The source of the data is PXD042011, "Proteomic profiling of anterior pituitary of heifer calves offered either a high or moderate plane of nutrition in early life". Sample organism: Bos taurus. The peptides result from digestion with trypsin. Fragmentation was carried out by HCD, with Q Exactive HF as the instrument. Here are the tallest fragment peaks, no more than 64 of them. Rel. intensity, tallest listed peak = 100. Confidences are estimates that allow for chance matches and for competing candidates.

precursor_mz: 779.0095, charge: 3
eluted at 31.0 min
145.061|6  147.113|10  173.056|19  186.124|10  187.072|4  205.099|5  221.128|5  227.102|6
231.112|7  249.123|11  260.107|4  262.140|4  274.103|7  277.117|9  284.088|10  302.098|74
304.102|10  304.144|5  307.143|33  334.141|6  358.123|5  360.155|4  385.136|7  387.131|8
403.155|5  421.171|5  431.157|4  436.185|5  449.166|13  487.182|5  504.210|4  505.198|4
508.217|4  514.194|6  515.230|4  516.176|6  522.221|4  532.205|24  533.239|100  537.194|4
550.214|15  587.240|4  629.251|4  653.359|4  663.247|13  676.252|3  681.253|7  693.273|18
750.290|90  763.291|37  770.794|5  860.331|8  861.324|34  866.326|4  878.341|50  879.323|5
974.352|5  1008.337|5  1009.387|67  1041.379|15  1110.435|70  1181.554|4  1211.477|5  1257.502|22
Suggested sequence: GKPEGAIQNNDGLYDPEC[+57.0215]DDK, probability 90%
Mods: carbamidomethylation on C18
Molecular formula: C96H147N27O39S
Matched intensity: 10%
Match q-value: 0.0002
Protein: Epithelial cell adhesion molecule (EPCAM, Q3T0L5)
Location: 82-102
Measured neutral mass: 2334.007 Da
Stretches of unproven order: G1-K2, P3-I7, Q8-D11, Y14-D15, P16-E17, C18-D19
Annotated peaks:
147.113  y1
262.140  y2
537.194  y4
763.291  y6
1041.379  y8
1211.477  y10
186.124  b2
653.359  b7
1181.554  b12
431.157  y7-NH3^2